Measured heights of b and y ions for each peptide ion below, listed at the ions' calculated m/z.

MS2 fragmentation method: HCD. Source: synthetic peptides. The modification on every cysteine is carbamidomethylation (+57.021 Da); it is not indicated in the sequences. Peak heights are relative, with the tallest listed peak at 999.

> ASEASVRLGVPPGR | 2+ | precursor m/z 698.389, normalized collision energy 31
159.076 ... 80 (b2+)
175.119 ... 565 (y1+)
288.119 ... 115 (b3+)
329.193 ... 70 (y3+)
426.246 ... 931 (y4+)
475.798 ... 70 (y9++)
554.833 ... 999 (y11++)
582.336 ... 322 (y6+)
695.420 ... 395 (y7+)
701.358 ... 178 (b7+)
871.463 ... 104 (b9+)
970.532 ... 980 (b10+)
1221.659 ... 342 (b13+)

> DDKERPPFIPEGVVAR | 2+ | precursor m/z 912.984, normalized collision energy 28
175.119 ... 117 (y1+)
501.314 ... 114 (y5+)
591.338 ... 21 (y11++)
644.300 ... 161 (b5+)
669.388 ... 102 (y12++)
727.410 ... 22 (y7+)
733.909 ... 24 (y13++)
797.957 ... 999 (y14++)
855.470 ... 535 (y15++)
1098.558 ... 26 (b9+)
1181.668 ... 297 (y11+)
1324.653 ... 89 (b11+)
1650.849 ... 63 (b15+)

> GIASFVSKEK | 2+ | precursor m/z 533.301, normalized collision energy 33
147.113 ... 163 (y1+)
171.113 ... 999 (b2+)
242.150 ... 325 (b3+)
276.155 ... 102 (y2+)
295.679 ... 9 (y5++)
329.182 ... 103 (b4+)
369.213 ... 154 (y6++)
404.250 ... 127 (y3+)
412.729 ... 268 (y7++)
448.248 ... 673 (y8++)
476.250 ... 26 (b5+)
491.282 ... 501 (y4+)
504.790 ... 57 (y9++)
575.319 ... 14 (b6+)
590.351 ... 447 (y5+)
662.351 ... 6 (b7+)
737.419 ... 392 (y6+)
790.446 ... 9 (b8+)
824.451 ... 669 (y7+)
895.488 ... 998 (y8+)
919.488 ... 38 (b9+)

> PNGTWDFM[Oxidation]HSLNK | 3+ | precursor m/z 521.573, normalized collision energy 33
131.081 ... 103 (y2++)
147.113 ... 999 (y1+)
212.103 ... 796 (b2+)
261.156 ... 539 (y2+)
269.124 ... 176 (b3+)
299.669 ... 132 (y5++)
370.172 ... 98 (b4+)
374.240 ... 194 (y3+)
446.721 ... 249 (y7++)
461.272 ... 499 (y4+)
597.274 ... 338 (y9++)
598.331 ... 594 (y5+)
671.278 ... 273 (b6+)
733.330 ... 190 (y12++)
745.366 ... 279 (y6+)
892.435 ... 144 (y7+)
1007.461 ... 246 (y8+)
1193.541 ... 141 (y9+)

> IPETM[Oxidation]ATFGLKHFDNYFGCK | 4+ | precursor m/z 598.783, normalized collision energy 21
147.113 ... 43 (y1+)
211.144 ... 90 (b2+)
364.165 ... 79 (y3+)
495.903 ... 21 (y12+++)
511.233 ... 174 (y4+)
525.721 ... 34 (y8++)
535.597 ... 115 (b14+++)
544.926 ... 57 (y13+++)
573.612 ... 46 (b15+++)
588.270 ... 94 (b5+)
627.966 ... 84 (b16+++)
658.298 ... 27 (y10++)
659.307 ... 65 (b6+)
671.845 ... 31 (b12++)
674.297 ... 47 (y5+)
684.982 ... 54 (y17+++)
727.996 ... 209 (y18+++)
743.351 ... 192 (y12++)
745.379 ... 42 (b13++)
760.347 ... 999 (y19+++)
760.355 ... 999 (b7+)
788.340 ... 71 (y6+)
816.885 ... 201 (y13++)
859.914 ... 27 (b15++)
867.409 ... 31 (y14++)
902.927 ... 30 (y15++)

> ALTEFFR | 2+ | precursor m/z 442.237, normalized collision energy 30
175.119 ... 79 (y1+)
185.128 ... 197 (b2+)
286.176 ... 25 (b3+)
299.653 ... 3 (y4++)
322.187 ... 56 (y2+)
350.177 ... 21 (y5++)
469.256 ... 339 (y3+)
598.298 ... 260 (y4+)
699.346 ... 999 (y5+)
812.430 ... 33 (y6+)

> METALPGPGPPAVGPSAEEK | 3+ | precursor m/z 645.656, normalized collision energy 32
147.113 ... 279 (y1+)
261.090 ... 444 (b2+)
276.155 ... 184 (y2+)
362.138 ... 189 (b3+)
433.175 ... 260 (b4+)
476.235 ... 89 (y4+)
492.753 ... 68 (y10++)
541.280 ... 999 (y11++)
546.259 ... 417 (b5+)
563.267 ... 129 (y5+)
618.317 ... 461 (y13++)
646.828 ... 249 (y14++)
660.320 ... 223 (y6+)
695.354 ... 984 (y15++)
700.333 ... 185 (b7+)
717.341 ... 882 (y7+)
751.896 ... 91 (y16++)
816.410 ... 271 (y8+)
854.408 ... 225 (b9+)
887.447 ... 117 (y9+)
984.500 ... 568 (y10+)
1081.552 ... 235 (y11+)
1119.550 ... 103 (b12+)

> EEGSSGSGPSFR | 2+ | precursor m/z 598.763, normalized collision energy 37
175.119 ... 321 (y1+)
259.092 ... 208 (b2+)
316.114 ... 46 (b3+)
322.187 ... 127 (y2+)
325.666 ... 14 (y6++)
354.177 ... 4 (y7++)
397.693 ... 5 (y8++)
403.146 ... 9 (b4+)
409.219 ... 93 (y3+)
506.272 ... 459 (y4+)
563.294 ... 762 (y5+)
650.326 ... 483 (y6+)
707.347 ... 999 (y7+)
794.379 ... 724 (y8+)
881.411 ... 190 (y9+)
938.433 ... 677 (y10+)
1067.475 ... 31 (y11+)

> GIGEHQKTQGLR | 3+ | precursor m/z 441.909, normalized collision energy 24
171.113 ... 66 (b2+)
175.119 ... 24 (y1+)
228.134 ... 13 (b3+)
287.669 ... 10 (y5++)
345.224 ... 21 (y3+)
351.716 ... 17 (y6++)
415.746 ... 25 (y7++)
426.222 ... 21 (b8++)
473.283 ... 29 (y4+)
484.275 ... 129 (y8++)
490.251 ... 13 (b9++)
548.797 ... 33 (y9++)
574.331 ... 47 (y5+)
577.307 ... 999 (y10++)
702.426 ... 28 (y6+)
830.484 ... 29 (y7+)